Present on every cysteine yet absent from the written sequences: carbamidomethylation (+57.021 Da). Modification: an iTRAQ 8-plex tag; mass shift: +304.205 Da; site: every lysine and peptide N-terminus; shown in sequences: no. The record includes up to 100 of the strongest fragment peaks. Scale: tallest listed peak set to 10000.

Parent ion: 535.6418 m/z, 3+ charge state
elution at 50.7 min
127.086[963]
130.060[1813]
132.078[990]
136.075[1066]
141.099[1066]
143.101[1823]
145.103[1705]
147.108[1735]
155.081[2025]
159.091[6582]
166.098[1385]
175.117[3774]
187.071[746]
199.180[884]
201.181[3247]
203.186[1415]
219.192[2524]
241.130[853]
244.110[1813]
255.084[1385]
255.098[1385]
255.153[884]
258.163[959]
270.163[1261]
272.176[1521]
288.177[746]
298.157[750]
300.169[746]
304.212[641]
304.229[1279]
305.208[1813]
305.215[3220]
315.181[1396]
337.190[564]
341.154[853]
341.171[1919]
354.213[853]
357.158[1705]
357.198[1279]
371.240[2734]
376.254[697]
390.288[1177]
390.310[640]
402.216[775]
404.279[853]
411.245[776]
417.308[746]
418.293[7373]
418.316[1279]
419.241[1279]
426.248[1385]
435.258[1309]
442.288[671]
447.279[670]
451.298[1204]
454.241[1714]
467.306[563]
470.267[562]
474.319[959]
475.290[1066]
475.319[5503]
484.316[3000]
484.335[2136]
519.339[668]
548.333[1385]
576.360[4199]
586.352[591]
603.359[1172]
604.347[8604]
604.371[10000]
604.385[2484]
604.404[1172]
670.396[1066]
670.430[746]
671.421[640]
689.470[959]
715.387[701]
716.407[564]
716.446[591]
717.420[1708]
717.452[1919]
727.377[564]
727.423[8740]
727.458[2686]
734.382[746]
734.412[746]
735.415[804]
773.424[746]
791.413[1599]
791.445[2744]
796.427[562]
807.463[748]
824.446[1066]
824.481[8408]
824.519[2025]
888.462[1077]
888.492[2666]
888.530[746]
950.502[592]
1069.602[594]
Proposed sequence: LGELPGWILM[Oxidation]R
Chance of being right: 95%
Intensity explained: 38%; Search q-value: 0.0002; Source protein: ATP synthase F(0) complex subunit f, mitochondrial (ATP5MF, A0ABI7WET9); Protein positions: 65-75; Taxon: Felis catus; Observed mass: 1603.904 Da; Residues the ladder does not order: I8-M10
Ion assignments:
604.371,b3
727.423,y6-CH4SO
824.481,y7-CH4SO
418.293,b1
159.091,immonium W
475.319,b2
576.360,a3
175.117,y1
305.215,whole tag
371.240,y3-CH4SO
717.452,b4
791.413,y6
548.333,y4
888.462,y7
734.412,y5
586.352,b3-H2O

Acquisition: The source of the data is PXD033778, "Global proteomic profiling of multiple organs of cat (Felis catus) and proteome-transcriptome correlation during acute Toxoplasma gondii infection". Species sampled: Felis catus. Sample details: time: 7 days post-infection. Digested with trypsin. The instrument was TripleTOF 5600.